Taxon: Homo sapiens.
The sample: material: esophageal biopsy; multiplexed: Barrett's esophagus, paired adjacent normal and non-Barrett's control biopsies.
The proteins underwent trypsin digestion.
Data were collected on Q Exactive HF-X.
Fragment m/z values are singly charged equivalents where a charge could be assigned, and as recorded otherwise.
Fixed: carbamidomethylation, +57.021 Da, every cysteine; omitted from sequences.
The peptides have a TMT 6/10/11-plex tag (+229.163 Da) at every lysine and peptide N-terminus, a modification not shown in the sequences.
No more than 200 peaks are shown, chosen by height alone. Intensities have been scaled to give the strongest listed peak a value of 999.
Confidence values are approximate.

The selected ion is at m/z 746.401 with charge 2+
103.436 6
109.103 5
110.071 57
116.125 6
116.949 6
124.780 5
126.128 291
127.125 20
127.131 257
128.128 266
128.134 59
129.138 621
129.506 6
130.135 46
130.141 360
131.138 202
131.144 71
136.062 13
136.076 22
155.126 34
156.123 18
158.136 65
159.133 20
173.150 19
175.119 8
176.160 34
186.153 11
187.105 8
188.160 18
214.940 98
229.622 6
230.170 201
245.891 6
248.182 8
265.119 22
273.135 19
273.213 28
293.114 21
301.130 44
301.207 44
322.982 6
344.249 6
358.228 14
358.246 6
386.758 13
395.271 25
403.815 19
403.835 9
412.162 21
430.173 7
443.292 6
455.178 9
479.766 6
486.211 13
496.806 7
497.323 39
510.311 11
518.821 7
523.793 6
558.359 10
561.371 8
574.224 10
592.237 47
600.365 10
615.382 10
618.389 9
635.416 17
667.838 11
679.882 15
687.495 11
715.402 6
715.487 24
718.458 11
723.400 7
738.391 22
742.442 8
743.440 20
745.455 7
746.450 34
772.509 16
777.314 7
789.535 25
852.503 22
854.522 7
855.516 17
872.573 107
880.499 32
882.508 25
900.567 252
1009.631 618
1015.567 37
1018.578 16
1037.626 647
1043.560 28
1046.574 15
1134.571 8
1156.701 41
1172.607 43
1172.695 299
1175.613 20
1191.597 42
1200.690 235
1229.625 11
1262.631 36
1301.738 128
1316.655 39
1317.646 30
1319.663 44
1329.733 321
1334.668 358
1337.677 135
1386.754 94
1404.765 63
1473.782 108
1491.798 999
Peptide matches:
- AGKGQHYEGS (99%)
Cleavages seen: 9 of 9
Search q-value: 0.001
Protein: Cornulin (CRNN, Q9UBG3)
Precursor neutral mass: 1490.787 Da
Cleavage: one end was not made by the enzyme
Order not shown by the fragments: none
Fragment annotation:
110.071 H immonium
126.128 reporter ion
127.125 reporter ion
127.131 reporter ion
128.128 reporter ion
128.134 reporter ion
129.138 reporter ion
130.135 reporter ion
130.141 reporter ion
131.138 reporter ion
131.144 reporter ion
136.076 Y immonium
230.170 cleaved tag
273.213 a1
301.207 b1
358.228 b2
412.162 HYE-H2O internal
430.173 HYE internal
455.178 y4
486.211 GQHY internal
510.311 b6-H2O++
574.224 y5-H2O
592.237 y5
600.365 GKGQ internal
687.495 a3
715.487 b3
772.509 b4
777.314 y7
872.573 a5
900.567 b5
1009.631 a6
1037.626 b6
1134.571 y8
1172.695 a7
1191.597 y9
1200.690 b7
1301.738 a8
1329.733 b8
1386.754 b9
1491.798 precursor